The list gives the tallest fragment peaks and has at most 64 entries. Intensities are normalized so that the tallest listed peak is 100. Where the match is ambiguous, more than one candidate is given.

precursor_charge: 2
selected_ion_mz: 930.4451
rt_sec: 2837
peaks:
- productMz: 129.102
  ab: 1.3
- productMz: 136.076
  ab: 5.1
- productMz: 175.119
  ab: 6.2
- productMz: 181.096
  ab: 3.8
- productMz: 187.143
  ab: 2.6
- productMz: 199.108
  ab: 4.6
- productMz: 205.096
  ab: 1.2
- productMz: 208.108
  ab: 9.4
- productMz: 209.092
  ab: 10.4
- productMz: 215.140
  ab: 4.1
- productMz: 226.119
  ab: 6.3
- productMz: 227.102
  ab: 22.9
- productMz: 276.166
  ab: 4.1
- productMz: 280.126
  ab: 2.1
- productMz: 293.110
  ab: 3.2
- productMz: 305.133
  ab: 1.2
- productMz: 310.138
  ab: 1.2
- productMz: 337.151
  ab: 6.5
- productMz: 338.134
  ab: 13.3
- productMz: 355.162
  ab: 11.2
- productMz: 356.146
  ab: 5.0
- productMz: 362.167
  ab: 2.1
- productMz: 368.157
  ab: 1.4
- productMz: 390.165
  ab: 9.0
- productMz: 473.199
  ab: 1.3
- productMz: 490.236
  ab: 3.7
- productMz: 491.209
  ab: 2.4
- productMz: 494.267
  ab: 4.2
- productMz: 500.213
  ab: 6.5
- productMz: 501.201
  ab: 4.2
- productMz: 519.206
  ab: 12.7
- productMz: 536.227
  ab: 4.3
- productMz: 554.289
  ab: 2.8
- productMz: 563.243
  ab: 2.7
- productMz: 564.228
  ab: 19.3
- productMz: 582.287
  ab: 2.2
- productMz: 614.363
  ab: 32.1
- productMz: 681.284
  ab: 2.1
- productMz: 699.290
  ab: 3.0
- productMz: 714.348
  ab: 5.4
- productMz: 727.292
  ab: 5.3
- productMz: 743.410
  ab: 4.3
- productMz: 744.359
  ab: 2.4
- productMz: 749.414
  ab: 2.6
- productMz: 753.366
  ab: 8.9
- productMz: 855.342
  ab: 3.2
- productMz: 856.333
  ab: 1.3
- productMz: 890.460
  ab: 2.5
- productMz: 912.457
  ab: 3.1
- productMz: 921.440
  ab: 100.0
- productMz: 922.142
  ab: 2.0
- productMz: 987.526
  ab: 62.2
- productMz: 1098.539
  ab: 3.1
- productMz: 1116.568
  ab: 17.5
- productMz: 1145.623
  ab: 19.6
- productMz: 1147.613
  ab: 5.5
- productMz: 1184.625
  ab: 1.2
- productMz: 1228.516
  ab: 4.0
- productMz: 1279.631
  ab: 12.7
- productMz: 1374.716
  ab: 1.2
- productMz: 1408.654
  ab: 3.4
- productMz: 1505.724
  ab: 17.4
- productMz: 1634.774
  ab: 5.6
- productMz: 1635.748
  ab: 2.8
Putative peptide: QPEPEYEPFEPQITR
Confidence: confident
Modified residues: none
Formula: C84H122N20O28
Calculated monoisotopic mass: 1858.8737 Da
Error: +1.0 ppm
Explained intensity: 80%
Backbone bonds with an ion: 9 of 14
Measured neutral mass: 1858.876 Da
Matched peaks: 136.076: imm(Y), 175.119: y1, 187.143: internal IT-28, 199.108: internal PE-28, 208.108: b2-18, 209.092: b2-17, 215.140: internal IT, 226.119: b2, 227.102: internal PE, 276.166: y2, 337.151: b3-18, 338.134: b3-17, 355.162: b3, 356.146: internal EPE, 390.165: internal PEY, 494.267: y8^2, 519.206: internal EPEY, 563.243: b5-18, 564.228: b5-17, 614.363: y5, 727.292: b6-17, 743.410: y6, 744.359: y12-18^2, 753.366: y12^2, 856.333: b7-17, 921.440: p-18^2, 987.526: y8, 1116.568: y9, 1228.516: b10-18, 1279.631: y10, 1505.724: y12, 1634.774: y13

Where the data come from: Sample from Psylliodes chrysocephalus. Sample details: material: whole body, adult females (pool of 4). Protein digestion was performed with trypsin. Instrument: Q Exactive (fragmentation by HCD).